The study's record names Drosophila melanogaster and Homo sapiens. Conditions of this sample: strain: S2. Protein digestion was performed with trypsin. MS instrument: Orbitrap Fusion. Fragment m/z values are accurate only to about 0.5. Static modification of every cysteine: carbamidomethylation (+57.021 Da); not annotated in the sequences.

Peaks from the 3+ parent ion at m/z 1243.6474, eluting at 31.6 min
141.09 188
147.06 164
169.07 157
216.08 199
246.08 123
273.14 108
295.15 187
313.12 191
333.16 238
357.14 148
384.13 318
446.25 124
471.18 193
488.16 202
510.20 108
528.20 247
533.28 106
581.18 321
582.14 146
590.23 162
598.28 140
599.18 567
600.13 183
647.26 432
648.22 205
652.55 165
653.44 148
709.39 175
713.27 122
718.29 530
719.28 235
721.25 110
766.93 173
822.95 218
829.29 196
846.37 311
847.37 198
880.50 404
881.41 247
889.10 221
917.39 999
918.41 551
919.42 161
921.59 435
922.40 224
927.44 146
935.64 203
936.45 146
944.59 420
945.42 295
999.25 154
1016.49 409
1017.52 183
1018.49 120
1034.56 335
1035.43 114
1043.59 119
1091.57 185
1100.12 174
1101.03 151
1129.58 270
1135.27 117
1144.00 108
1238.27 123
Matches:
1. APSQSQPMQVLHINLDQPTISQADLVAQAGGSLSVK, probability 99%
Modifications: none | Mass error: +0.0 ppm | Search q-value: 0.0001 | Source protein: LD41464p (Dmel\CG17002, Q7JQT8) | Species: Drosophila melanogaster | Observed mass: 3727.920 Da | Order not fixed by the main ion series: A1-P2, S3-Q4, P7-I13, N14-D16, P18-T19, Q22-D24
Peak identities: 141.09 a2, 147.06 y1, 169.07 b2, 246.08 y2, 333.16 y3, 384.13 b4, 446.25 y4, 471.18 b5, 533.28 y5, 581.18 b6-H2O, 590.23 y6, 599.18 b6, 600.13 b6 iso1, 647.26 y7, 648.22 y7 iso1, 709.39 b13++, 718.29 y8, 719.28 y8 iso1, 846.37 y9, 847.37 y9 iso1, 880.50 b16++, 917.39 y10, 918.41 y10 iso1, 921.59 y19++, 944.59 b17++, 1016.49 y11, 1017.52 y11 iso1, 1043.59 b19++, 1100.12 b20++, 1129.58 y12, 1144.00 b21++